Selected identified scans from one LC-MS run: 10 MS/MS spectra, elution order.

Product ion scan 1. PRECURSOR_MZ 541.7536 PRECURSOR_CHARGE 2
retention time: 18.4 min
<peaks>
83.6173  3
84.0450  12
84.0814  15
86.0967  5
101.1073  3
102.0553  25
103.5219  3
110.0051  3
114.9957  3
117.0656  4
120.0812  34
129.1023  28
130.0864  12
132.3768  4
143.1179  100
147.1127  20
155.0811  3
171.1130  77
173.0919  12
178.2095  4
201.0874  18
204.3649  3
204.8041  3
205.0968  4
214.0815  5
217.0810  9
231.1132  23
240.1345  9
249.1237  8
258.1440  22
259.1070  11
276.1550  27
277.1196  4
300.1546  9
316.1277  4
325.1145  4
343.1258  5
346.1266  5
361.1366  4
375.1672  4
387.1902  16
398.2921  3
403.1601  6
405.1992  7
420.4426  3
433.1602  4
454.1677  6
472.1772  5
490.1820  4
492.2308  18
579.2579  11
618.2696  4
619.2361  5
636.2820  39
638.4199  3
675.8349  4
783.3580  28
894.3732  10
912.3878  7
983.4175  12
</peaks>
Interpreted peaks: 147.1127: y1 | 276.1550: y2 | 405.1992: y3 | 492.2308: y4 | 579.2579: y5 | 636.2820: y6 | 783.3580: y7 | 912.3878: y8 | 983.4175: y9 | 171.1130: b2 | 300.1546: b3 | 129.1023: y1-H2O | 130.0864: y1-NH3 | 258.1440: y2-H2O | 387.1902: y3-H2O | 618.2696: y6-H2O | 894.3732: y8-H2O | 143.1179: a2 | 173.0919: internal-AE-CO | 201.0874: internal-AE | 205.0968: internal-FG | 217.0810: internal-SE | 249.1237: internal-EF-CO | 259.1070: internal-EF-H2O | 277.1196: internal-EF | 346.1266: internal-SEE | 361.1366: internal-GSSE | 84.0450: immonium E-H2O | 84.0814: immonium K-NH3 | 101.1073: immonium K | 102.0553: immonium E | 120.0812: immonium F
Top hit: VAEFGSSEEK
Conf.: 99%
Lower-ranked matches: none found
Modified residues: none
Monoisotopic mass: 1081.4928 Da
Protein: Osteopontin (Spp1, P08721)
Order taken from the database: none

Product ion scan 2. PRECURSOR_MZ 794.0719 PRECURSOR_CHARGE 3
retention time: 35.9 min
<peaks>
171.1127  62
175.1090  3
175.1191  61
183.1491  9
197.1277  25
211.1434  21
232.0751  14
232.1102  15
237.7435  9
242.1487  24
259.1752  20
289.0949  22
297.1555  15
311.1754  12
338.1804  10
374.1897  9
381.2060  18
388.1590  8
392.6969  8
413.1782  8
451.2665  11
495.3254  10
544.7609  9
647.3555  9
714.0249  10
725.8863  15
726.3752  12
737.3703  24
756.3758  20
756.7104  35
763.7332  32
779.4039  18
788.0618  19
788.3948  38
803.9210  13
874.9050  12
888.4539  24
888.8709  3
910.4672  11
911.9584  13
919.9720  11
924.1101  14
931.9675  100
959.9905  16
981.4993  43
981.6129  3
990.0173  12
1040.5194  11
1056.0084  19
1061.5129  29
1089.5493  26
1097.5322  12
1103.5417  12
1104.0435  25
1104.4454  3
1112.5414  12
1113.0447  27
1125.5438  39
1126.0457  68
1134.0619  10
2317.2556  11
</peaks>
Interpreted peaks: 175.1191: y1 | 338.1804: y2 | 451.2665: y3 | 725.8863: y13^2 | 803.9210: y14^2 | 990.0173: y18^2 | 737.3703: y20^3 | 1134.0619: y21^2 | 756.3758: y21^3 | 171.1127: b2 | 242.1487: b3 | 1103.5417: b21^2 | 647.3555: y5-NH3 | 381.2060: y6-NH3^2 | 888.4539: y16-NH3^2 | 931.9675: y17-NH3^2 | 981.4993: y18-NH3^2 | 1061.5129: y19-NH3^2 | 1125.5438: y21-NH3^2 | 788.0618: prec-H2O^3 | 788.3948: prec-NH3^3 | 232.0751: internal-AC[Carbamidomethyl] | 289.0949: internal-GAC[Carbamidomethyl] | 756.7104: y21^3 M+1 | 1104.0435: b21^2 M+1 | 1126.0457: y21-NH3^2 M+1
Top hit: IGAC[Carbamidomethyl]VSGERLTGAC[Carbamidomethyl]GLNGRIYR
Conf.: 90%
Lower-ranked matches: none found
Modified residues: carbamidomethylation on C4 and carbamidomethylation on C14
Monoisotopic mass: 2379.1900 Da
Protein: Defensin alpha 4 (Np4, Q62714)
Order taken from the database: V5-E8, L10-R19

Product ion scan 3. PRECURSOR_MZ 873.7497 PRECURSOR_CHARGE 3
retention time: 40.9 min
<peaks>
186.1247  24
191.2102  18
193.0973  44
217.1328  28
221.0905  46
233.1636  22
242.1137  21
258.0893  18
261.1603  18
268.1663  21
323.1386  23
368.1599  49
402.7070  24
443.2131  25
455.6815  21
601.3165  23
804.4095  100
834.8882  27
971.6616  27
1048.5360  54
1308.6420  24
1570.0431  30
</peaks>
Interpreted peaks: 261.1603: y2 | 804.4095: y7 | 402.7070: y7^2 | 1048.5360: y9 | 221.0905: b2 | 368.1599: b3 | 834.8882: b16^2 | 193.0973: a2 | 186.1247: internal-GK | 258.0893: internal-PC[Carbamidomethyl]
Top hit: GYFLGNDGKSC[Carbamidomethyl]LSTAPFPC[Carbamidomethyl]GKTNK
Conf.: 90%
Lower-ranked matches: none found
Modified residues: carbamidomethylation on C11 and carbamidomethylation on C19
Monoisotopic mass: 2618.2257 Da
Protein: Coagulation factor X (F10, Q63207)
Order taken from the database: G1-Y2, L4-A15, P18-T22, N23-K24

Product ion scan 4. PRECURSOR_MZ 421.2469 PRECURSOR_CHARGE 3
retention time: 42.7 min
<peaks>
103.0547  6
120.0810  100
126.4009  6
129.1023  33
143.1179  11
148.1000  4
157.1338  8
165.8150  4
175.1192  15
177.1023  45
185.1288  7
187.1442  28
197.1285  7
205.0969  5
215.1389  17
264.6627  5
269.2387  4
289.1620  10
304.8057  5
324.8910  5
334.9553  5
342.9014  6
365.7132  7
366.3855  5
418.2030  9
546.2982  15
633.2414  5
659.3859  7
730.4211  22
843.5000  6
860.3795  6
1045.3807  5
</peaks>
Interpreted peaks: 175.1192: y1 | 289.1620: y2 | 418.2030: y3 | 546.2982: y4 | 659.3859: y5 | 730.4211: y6 | 365.7132: y6^2 | 843.5000: y7 | 205.0969: b2 | 177.1023: a2 | 157.1338: internal-IA-CO | 185.1288: internal-IA | 187.1442: internal-TL-CO | 197.1285: internal-TL-H2O | 215.1389: internal-TL | 120.0810: immonium F
Top hit: GFTLIALKENR
Conf.: 99%
Lower-ranked matches: none found
Modified residues: none
Monoisotopic mass: 1260.7190 Da
Order taken from the database: G1-F2, T3-L4

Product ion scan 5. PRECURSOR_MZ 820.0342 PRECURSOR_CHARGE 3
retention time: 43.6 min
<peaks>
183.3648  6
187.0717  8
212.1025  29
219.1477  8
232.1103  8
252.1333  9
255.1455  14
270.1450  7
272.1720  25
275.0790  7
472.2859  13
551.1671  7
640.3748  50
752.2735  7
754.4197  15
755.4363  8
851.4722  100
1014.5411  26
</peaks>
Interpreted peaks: 272.1720: y2 | 472.2859: y4 | 640.3748: y6 | 754.4197: y7 | 851.4722: y8 | 1014.5411: y9 | 255.1455: y2-NH3 | 219.1477: a2 | 187.0717: internal-GE | 212.1025: internal-PN | 252.1333: internal-PAT-H2O | 270.1450: internal-PAT | 275.0790: internal-C[Carbamidomethyl]N
Top hit: VFC[Carbamidomethyl]NM[Oxidation]ETGETC[Carbamidomethyl]VYPNPATVPR
Conf.: 90%
Lower-ranked matches: none found
Modified residues: carbamidomethylation on C3, oxidation on M5 and carbamidomethylation on C11
Monoisotopic mass: 2457.0763 Da
Protein: Collagen type II alpha 1 chain (Col2a1, A0A8I6AM44)
Order taken from the database: V1-V12, P16-A17, T18-V19, P20-R21

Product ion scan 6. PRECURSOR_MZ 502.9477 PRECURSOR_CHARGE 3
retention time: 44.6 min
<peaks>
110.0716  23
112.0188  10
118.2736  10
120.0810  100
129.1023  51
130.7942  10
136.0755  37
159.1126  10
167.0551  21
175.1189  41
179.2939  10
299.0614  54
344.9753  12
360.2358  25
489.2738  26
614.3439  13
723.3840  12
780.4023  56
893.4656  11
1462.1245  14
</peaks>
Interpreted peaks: 175.1189: y1 | 360.2358: y3 | 489.2738: y4 | 723.3840: y6 | 780.4023: y7 | 614.3439: b6 | 120.0810: immonium F
Top hit: KSVADLLGSFEGKR
Conf.: 90%
Lower-ranked matches: none found
Modified residues: none
Monoisotopic mass: 1505.8202 Da
Protein: Coiled-coil domain-containing protein 80 (Ccdc80, Q6QD51)
Order taken from the database: K1-L6, S9-F10, G12-K13

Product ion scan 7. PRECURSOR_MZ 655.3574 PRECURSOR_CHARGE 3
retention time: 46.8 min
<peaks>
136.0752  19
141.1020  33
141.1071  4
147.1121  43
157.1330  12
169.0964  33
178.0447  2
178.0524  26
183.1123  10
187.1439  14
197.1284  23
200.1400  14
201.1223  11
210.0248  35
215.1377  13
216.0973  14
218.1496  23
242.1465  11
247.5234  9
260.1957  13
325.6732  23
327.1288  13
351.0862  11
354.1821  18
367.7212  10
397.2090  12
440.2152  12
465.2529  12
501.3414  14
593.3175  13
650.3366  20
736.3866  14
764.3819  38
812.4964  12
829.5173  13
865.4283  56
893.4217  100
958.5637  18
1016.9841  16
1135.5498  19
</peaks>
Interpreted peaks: 147.1121: y1 | 260.1957: y2 | 187.1439: y3^2 | 501.3414: y4 | 829.5173: y7 | 958.5637: y8 | 465.2529: b5 | 593.3175: b7 | 650.3366: b8 | 325.6732: b8^2 | 354.1821: b9^2 | 764.3819: b10 | 893.4217: b11 | 1135.5498: b13 | 812.4964: y7-NH3 | 736.3866: a10 | 865.4283: a11 | 197.1284: internal-TL-H2O | 215.1377: internal-TL | 216.0973: internal-NT
Top hit: RPPGGAGGGGELENTLQLIK
Conf.: 99%
Lower-ranked matches: none found
Modified residues: none
Monoisotopic mass: 1963.0487 Da
Protein: Olfactomedin-like protein 3 (Olfml3, B0BNI5)
Order taken from the database: R1-G5, A6-G7, N14-L16

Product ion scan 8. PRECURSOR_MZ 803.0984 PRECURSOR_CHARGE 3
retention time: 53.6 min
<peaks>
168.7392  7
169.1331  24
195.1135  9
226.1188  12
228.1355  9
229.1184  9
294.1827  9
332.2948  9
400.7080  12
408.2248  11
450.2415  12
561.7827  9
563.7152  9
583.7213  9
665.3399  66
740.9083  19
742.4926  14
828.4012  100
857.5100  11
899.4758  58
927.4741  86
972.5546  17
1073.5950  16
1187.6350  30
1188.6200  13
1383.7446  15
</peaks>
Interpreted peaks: 742.4926: y6 | 857.5100: y7 | 972.5546: y8 | 1073.5950: y9 | 1187.6350: y10 | 1383.7446: y12 | 740.9083: y13^2 | 665.3399: b5 | 828.4012: b6 | 927.4741: b7 | 899.4758: a7 | 195.1135: internal-PP | 228.1355: internal-LN | 229.1184: internal-DL | 294.1827: internal-VPP | 408.2248: internal-PPVN
Top hit: FVRFDYVPPVNTDDLNRIVK
Conf.: 90%
Lower-ranked matches: none found
Modified residues: none
Monoisotopic mass: 2406.2696 Da
Protein: Thrombospondin-2 (Thbs2, D4A2G6)
Order taken from the database: F1-D5, P9-V10, L15-K20

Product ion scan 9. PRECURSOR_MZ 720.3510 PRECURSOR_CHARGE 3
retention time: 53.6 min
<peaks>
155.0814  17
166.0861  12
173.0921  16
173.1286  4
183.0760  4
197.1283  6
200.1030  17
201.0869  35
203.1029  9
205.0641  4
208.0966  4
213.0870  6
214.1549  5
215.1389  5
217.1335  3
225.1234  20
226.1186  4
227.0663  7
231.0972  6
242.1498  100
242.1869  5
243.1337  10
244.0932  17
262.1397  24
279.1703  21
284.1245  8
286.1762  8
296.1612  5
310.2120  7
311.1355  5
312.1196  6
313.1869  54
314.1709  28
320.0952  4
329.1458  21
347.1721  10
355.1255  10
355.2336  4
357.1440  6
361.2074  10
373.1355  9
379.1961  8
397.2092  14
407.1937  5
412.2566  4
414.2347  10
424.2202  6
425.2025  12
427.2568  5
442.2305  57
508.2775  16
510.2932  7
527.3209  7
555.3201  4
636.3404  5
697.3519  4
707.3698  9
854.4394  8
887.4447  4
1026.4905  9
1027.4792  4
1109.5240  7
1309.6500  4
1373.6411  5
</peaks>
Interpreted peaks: 262.1397: y2 | 361.2074: y3 | 508.2775: y4 | 636.3404: y5 | 707.3698: y6 | 854.4394: y7 | 1026.4905: y9 | 1373.6411: y12 | 173.0921: b2 | 887.4447: b8 | 1109.5240: y10-CH4SO | 1309.6500: y12-CH4SO | 155.0814: b2-H2O | 284.1245: b3-H2O
Top hit: ATEDQLKTVM[Oxidation]GDFAQFVDK
Conf.: 99%
Lower-ranked matches: none found
Modified residues: oxidation on M10
Monoisotopic mass: 2158.0252 Da
Protein: Albumin (Alb, P02770)
Order taken from the database: A1-T2, E3-K7, V9-M10, G11-D12, D18-K19

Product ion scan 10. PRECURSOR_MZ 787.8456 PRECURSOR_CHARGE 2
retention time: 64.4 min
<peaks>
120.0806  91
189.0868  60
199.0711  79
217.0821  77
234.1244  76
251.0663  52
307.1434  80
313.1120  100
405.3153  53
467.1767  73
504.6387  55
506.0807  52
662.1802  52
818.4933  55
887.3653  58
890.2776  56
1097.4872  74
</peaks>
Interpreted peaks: 307.1434: y2 | 467.1767: y3 | 887.3653: y6 | 1097.4872: y8 | 217.0821: b2 | 199.0711: b2-H2O | 313.1120: b3-H2O | 189.0868: a2 | 120.0806: immonium F
Top hit: DTNFPIC[Carbamidomethyl]LFC[Carbamidomethyl]C[Carbamidomethyl]K
Conf.: 90%
Lower-ranked matches: none found
Modified residues: carbamidomethylation on C7, carbamidomethylation on C10 and carbamidomethylation on C11
Monoisotopic mass: 1573.6727 Da
Protein: Hepcidin (Hamp, Q99MH3)
Order taken from the database: D1-T2, N3-F4, P5-I6, C7-F9, C11-K12

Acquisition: The origin of the sample is Rattus rattus. Bone decalcified in 10% formic acid; the insoluble pellet was extracted with guanidine hydrochloride, buffer-exchanged, reduced, alkylated, trypsin-digested and C18-desalted; nanoLC-MS/MS on a Q Exactive Plus with a top-10 DDA method. Recorded for this sample: material: limb bone; extract: acid-insoluble guanidine hydrochloride extract. Protease used: trypsin.